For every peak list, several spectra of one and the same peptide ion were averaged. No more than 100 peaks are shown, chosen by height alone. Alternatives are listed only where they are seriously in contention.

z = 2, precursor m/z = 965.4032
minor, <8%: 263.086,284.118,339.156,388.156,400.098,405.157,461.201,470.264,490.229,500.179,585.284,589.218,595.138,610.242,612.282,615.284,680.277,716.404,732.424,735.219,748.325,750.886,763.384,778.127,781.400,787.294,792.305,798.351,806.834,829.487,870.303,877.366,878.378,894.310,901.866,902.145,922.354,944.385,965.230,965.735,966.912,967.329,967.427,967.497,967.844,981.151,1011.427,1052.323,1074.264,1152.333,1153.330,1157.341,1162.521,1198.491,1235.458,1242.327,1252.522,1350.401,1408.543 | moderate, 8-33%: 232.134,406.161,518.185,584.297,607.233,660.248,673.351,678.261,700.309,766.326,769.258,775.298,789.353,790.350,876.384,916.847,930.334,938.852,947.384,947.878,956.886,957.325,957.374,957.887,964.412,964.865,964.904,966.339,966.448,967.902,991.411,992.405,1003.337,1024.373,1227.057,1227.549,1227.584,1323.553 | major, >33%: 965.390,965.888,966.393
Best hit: ETSSMAANFDSGNQGNSGR - very strong, 99%
Calculated monoisotopic mass: 1928.7919 Da; Intensity explained: 45%; Bond coverage: 10 of 18; Order not shown by the fragments: E1-S3, M5-A6, G12-Q14, G15-S17, G18-R19
Matched peaks: 232.134: y2 | 388.156: MAAN internal | 405.157: b4 | 490.229: y5 | 518.185: b5-H2O | 589.218: b6-H2O | 607.233: b6 | 660.248: b7-H2O | 678.261: b7 | 789.353: y8 | 790.350: y8 isotope | 792.305: b8 | 806.834: y16(2+) | 876.384: y9 | 922.354: b9-NH3 | 956.886: parent-NH3(2+) | 957.374: parent-NH3(2+) isotope | 957.887: parent-NH3(2+) 2nd isotope | 965.390: parent(2+) | 965.888: parent(2+) isotope | 966.393: parent(2+) 2nd isotope | 991.411: y10 | 992.405: y10 isotope | 1252.522: y12 | 1323.553: y13

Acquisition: organism=Zea mays. Ion dissociation was performed by CID.